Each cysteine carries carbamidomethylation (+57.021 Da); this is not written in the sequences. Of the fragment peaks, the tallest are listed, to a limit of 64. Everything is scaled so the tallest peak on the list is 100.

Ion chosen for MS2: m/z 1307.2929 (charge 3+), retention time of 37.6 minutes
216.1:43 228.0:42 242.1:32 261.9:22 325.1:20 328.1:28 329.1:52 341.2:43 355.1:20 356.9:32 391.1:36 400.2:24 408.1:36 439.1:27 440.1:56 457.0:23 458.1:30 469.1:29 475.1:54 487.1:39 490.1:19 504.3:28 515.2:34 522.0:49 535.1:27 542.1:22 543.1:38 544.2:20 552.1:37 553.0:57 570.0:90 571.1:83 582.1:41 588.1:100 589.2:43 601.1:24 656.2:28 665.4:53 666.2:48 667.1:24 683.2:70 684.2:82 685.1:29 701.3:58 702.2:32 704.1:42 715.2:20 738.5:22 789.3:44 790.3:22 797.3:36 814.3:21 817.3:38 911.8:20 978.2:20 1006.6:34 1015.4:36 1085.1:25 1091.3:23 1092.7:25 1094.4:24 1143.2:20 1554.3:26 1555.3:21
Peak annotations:
y3: 408.1
b5-18: 457.0
b5-17: 458.1
b5: 475.1
y4: 522.0
b6: 588.1
b6 13C: 589.2
b7-18: 683.2
b7-17: 684.2
b7-17 13C: 685.1
b7: 701.3
b7 13C: 702.2
y6-17 or y18(3+): 715.2
y7: 789.3
y7 13C: 790.3
b8-17: 797.3
b8: 814.3
y17(2+) or b18-18(2+): 1015.4
b10: 1091.3
What it could be: {"TSATNLIINYLPQDMTDRELYNLFSGCGPINTCK": 0.90}
Mods: only the fixed ones; Chemical formula: C169H267N45O56S3; Calculated monoisotopic mass: 3918.8590 Da; Precursor mass error: -0.6 ppm; Bond coverage: 8 of 33; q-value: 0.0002; Protein: Protein sex-lethal (ssx, O76876); Protein positions: 90-123; Species: Drosophila melanogaster; Stretches of unproven order: T1-N5, N9-Y10, L11-C27, G28-I30, T32-K34

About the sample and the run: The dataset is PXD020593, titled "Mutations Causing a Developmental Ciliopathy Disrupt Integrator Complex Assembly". Species listed for the study: Drosophila melanogaster and Homo sapiens. Digestion of the proteins employed trypsin. Acquisition instrument: Orbitrap Fusion. Fragments were measured at unit resolution, so match them within 0.5 m/z.